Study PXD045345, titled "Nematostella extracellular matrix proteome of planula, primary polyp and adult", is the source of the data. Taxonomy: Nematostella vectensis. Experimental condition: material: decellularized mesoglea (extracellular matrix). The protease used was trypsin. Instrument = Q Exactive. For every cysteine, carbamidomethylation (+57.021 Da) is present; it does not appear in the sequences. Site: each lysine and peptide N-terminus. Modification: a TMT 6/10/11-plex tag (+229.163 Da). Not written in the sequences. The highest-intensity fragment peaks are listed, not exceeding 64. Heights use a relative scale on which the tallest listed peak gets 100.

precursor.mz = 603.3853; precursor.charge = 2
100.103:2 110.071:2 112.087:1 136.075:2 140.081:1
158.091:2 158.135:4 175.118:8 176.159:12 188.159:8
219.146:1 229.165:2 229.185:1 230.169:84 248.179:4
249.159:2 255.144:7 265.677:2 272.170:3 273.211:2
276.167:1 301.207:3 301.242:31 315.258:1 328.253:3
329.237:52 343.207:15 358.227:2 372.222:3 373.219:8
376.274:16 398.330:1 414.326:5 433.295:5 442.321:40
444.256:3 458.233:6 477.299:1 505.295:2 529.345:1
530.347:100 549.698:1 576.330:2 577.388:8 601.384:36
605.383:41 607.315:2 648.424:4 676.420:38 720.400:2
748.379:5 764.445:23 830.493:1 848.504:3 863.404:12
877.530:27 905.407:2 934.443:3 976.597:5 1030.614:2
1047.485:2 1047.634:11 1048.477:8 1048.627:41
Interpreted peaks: y1+ 376.274; y2+ 433.295; y3+ 530.347; y4+ 601.384; y5+ 764.445; y6+ 877.530; b1+ 329.237; b2+ 442.321; b3+ 605.383; b4+ 676.420; b6+ 830.493; a1+ 301.242; a2+ 414.326; a3+ 577.388; a4+ 648.424; immonium Y 136.075; whole tag 230.169
Leading candidate: VLYAPGK (99%)
Modified residues: only the fixed ones
Formula: C52[13C]8H98N10[15N]2O13
Monoisotopic mass: 1204.7585 Da
Cleavages seen: 6 of 6
Measured neutral mass: 1204.756 Da
Order not shown by the fragments: none